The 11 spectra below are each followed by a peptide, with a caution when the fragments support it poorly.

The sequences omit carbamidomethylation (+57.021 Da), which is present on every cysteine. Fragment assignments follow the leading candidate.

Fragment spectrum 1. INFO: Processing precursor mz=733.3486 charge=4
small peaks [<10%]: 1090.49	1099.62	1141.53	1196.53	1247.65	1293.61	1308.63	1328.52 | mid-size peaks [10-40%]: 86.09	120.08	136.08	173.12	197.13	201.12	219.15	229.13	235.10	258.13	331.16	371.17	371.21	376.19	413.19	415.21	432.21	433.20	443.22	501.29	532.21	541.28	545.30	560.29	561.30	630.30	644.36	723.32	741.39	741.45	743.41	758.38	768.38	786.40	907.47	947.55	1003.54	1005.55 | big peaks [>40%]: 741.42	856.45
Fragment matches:
432.21 → y3 +QER
545.30 → y4 +I
644.36 → y5 +V
741.42 → y6 +P
371.21 → y6^2+
856.45 → y7 +D
201.12 → b2 +TV
371.17 → b4-H2O
541.28 → b6-H2O
433.20 → internal-VFAD
120.08 → immonium F
136.08 → immonium Y
Best match: TVGMVAGDEETYEVFADLFDPVIQER, uncertain

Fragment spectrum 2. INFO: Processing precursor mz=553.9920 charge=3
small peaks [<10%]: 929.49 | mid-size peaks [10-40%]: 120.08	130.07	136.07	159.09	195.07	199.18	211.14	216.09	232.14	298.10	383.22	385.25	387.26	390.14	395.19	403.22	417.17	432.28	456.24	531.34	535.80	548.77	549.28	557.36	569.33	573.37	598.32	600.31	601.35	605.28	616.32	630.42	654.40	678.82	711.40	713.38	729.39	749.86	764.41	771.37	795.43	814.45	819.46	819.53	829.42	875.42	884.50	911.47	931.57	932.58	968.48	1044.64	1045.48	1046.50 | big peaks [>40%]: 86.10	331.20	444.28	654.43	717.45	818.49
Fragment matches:
432.28 → y4
531.34 → y5 +V
717.45 → y7 +SV
818.49 → y8 +T
931.57 → y9 +I
1044.64 → y10 +I
616.32 → b6
598.32 → b6-H2O
711.40 → b7-H2O
199.18 → a2
86.10 → immonium L/I
Best match: LLSSSQIITSVVSVVK, probable
Elemental formula: C74H134N18O24; Species: Homo sapiens

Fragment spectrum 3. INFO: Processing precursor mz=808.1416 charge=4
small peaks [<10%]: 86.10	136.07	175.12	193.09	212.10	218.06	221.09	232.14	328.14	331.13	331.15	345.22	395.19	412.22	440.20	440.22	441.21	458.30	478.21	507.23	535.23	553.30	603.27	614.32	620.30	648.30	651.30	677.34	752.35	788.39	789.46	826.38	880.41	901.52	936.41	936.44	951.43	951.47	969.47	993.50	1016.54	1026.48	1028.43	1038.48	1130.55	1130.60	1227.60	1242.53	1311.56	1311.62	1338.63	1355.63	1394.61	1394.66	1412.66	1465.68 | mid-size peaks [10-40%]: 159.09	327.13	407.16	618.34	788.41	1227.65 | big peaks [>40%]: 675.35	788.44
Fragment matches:
175.12 → y1 +R
232.14 → y2 +G
345.22 → y3 +I
458.30 → y4 +I
618.34 → y5 +C
675.35 → y6 +G
788.44 → y7 +I
901.52 → y8 +L
1016.54 → y9 +D
1130.60 → y10 +N
1227.65 → y11 +P
614.32 → y11^2+
221.09 → b2 +GY
407.16 → b3 +W
478.21 → b4 +A
535.23 → b5 +G
648.30 → b6 +L
936.44 → b18-H2O^2+
193.09 → a2
507.23 → a5
212.10 → internal-PN
218.06 → internal-GC
327.13 → internal-PND
86.10 → immonium L/I
136.07 → immonium Y
159.09 → immonium W
Best match: GYWAGLDASAQTTSHELTIPNDLIGCIIGR, secure
Elemental formula: C141H221N39O46S

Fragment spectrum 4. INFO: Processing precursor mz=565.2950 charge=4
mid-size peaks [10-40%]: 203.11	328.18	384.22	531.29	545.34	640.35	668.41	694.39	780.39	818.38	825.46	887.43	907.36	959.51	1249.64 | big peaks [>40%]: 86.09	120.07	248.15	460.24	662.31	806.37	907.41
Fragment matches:
460.24 → y4
662.31 → y6 +MA
806.37 → y8 +SG
907.41 → y9 +T
328.18 → internal-LVD
Best match: MVLVDLPGVINTVTSGMAPDTK, uncertain

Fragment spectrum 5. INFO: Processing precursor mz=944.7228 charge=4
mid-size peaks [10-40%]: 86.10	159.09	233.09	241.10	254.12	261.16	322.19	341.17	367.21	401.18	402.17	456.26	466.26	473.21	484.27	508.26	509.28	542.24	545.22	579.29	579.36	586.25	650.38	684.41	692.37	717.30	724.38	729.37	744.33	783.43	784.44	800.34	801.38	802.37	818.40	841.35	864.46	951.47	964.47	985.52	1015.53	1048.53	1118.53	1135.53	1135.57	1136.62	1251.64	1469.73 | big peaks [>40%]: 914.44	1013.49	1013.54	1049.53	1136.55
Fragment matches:
322.19 → y2 +FR
508.26 → y4 +AD
579.29 → y5 +A
692.37 → y6 +L
864.46 → y8 +TA
951.47 → y9 +S
1048.53 → y10 +P
1135.57 → y11 +S
801.38 → b7
914.44 → b8 +L
1013.54 → b9 +V
1118.53 → y11-NH3
1013.49 → b19-NH3^2+
261.16 → internal-FL
401.18 → internal-RED
456.26 → internal-EAVR
586.25 → internal-PSESNA
86.10 → immonium L/I
159.09 → immonium W
Best match: TEAVREDLVPSESNAFLPSSVLWLSPSTALAADFR, probable
Elemental formula: C169H263N43O55; Species: Homo sapiens

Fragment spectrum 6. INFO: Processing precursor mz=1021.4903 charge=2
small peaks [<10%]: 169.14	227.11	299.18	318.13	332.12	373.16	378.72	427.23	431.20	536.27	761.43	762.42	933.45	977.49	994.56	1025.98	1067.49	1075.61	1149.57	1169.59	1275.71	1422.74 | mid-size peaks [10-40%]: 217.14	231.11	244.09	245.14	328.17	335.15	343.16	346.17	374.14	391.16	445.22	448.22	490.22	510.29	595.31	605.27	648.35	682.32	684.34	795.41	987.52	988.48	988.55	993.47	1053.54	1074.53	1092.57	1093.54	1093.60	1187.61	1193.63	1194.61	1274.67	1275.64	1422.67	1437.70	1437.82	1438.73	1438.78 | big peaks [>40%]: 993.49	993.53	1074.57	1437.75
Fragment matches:
335.15 → y2 +CR
595.31 → y4 +FI
795.41 → y6 +IS
993.53 → y8 +PT
1092.57 → y9 +V
1193.63 → y10 +T
1437.75 → y12 +PF
343.16 → b3 +VDQ
318.13 → y2-NH3
431.20 → y3-NH3
1074.57 → y9-H2O
346.17 → internal-PFT
391.16 → internal-DQF
Best match: VDQFDPFTVPTISFICR, secure
Elemental formula: C94H140N22O27S; Species: Homo sapiens

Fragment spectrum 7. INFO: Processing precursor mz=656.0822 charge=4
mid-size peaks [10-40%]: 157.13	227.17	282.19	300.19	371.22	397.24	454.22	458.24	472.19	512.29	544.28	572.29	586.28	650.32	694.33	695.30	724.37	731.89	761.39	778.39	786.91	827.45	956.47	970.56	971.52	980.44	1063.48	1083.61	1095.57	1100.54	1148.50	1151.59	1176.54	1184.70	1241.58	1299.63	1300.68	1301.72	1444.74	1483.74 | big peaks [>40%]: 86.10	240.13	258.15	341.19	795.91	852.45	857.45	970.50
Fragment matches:
857.45 → y7
1083.61 → y9 +LI
731.89 → y12^2+ +YDT
795.91 → y13^2+ +Q
852.45 → y14^2+ +L
258.15 → b3 +ASV
1444.74 → y12-H2O
786.91 → y13-H2O^2+
240.13 → b3-H2O
86.10 → immonium L/I
Best match: ASVVTASSGSALQYDTLISLMEHLK, probable
Elemental formula: C114H189N29O39S; Species: Homo sapiens

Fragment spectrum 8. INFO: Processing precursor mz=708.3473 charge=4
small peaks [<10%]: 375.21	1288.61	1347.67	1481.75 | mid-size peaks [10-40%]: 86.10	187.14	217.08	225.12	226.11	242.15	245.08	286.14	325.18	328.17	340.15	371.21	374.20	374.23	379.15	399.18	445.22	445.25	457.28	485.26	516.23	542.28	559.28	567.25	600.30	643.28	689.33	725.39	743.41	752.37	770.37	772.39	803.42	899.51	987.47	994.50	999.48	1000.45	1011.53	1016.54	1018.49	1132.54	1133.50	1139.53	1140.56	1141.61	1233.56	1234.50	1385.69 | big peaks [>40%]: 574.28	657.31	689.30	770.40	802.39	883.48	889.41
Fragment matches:
445.25 → y4
574.28 → y5 +E
689.33 → y6 +D
802.39 → y7 +L
445.22 → y8^2+ +S
1132.54 → y10 +DQ
1233.56 → y11 +T
485.26 → b4
542.28 → b5 +G
657.31 → b6 +D
770.40 → b7 +I
883.48 → b8 +L
1011.53 → b9 +Q
999.48 → y9-H2O
1000.45 → y9-NH3
994.50 → b9-NH3
457.28 → a4
286.14 → internal-DIG
86.10 → immonium L/I
Best match: KQDIGDILQQIMTITDQSLDEAQAR, probable
Elemental formula: C118H200N34O44S; Species: Homo sapiens

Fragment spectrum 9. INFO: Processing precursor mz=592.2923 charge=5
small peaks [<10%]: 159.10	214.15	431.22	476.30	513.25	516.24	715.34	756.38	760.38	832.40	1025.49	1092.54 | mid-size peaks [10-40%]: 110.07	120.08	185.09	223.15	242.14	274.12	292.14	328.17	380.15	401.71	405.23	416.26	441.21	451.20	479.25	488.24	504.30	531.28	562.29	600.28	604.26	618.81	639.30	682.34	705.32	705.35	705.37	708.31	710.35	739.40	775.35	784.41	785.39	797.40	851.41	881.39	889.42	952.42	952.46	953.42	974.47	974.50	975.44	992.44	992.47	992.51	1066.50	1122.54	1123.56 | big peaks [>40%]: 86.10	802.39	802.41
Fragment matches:
416.26 → y3 +QIR
531.28 → y4 +D
705.35 → y6 +SS
802.41 → y7 +P
401.71 → y7^2+
292.14 → b3 +GPH
405.23 → b4 +L
992.47 → b10
784.41 → y7-H2O
785.39 → y7-NH3
710.35 → y14-NH3^2+
974.50 → y18-H2O^2+
974.47 → b10-H2O
975.44 → b10-NH3
488.24 → b10-NH3^2+
639.30 → internal-PFWAH
86.10 → immonium L/I
110.07 → immonium H
120.08 → immonium F
Best match: GPHLVQSDGTVPFWAHAGNAIPSSDQIR, probable
Elemental formula: C131H197N39O40; Species: Homo sapiens

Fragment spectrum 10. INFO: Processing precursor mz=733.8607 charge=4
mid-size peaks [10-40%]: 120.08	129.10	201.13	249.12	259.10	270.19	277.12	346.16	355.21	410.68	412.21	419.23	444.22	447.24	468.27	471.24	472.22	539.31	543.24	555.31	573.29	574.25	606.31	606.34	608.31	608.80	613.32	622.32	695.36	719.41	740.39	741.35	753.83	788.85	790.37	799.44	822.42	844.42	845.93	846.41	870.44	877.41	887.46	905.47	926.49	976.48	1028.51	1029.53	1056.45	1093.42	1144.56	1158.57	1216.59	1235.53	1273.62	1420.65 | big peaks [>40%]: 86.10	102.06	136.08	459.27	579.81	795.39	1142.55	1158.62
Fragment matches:
459.27 → y5
606.34 → y6 +F
719.41 → y7 +L
905.47 → y9 +GE
1158.62 → y12 +PGV
579.81 → y12^2+
1235.53 → b12
887.46 → y9-H2O
86.10 → immonium L/I
120.08 → immonium F
Best match: DNEDGPQHTVAAVDLLVPGVGELFGGGLR, uncertain

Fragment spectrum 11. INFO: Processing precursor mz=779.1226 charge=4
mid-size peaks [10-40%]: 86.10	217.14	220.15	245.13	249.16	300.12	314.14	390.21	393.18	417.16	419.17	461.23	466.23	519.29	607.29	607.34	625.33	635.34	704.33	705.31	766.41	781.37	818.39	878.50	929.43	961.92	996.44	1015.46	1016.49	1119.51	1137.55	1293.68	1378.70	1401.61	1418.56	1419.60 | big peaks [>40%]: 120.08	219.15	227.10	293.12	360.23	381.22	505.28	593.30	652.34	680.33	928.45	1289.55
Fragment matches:
381.22 → y3 +PHK
593.30 → y5 +PD
680.33 → y6 +S
781.37 → y7 +T
928.45 → y8 +F
1015.46 → y9 +S
1289.55 → y11 +CN
1418.56 → y12 +E
961.92 → y16^2+
360.23 → b3 +VFL
652.34 → b5 +YE
878.50 → b7 +LL
996.44 → y17-H2O^2+
505.28 → b4-H2O
120.08 → immonium F
Best match: VFLYELLPESPFFLECNSFTSPDPHK, probable
Elemental formula: C147H209N31O42S; Species: Homo sapiens

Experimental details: The sample was taken from Homo sapiens. The proteins were cleaved with trypsin. Acquired on TripleTOF 5600.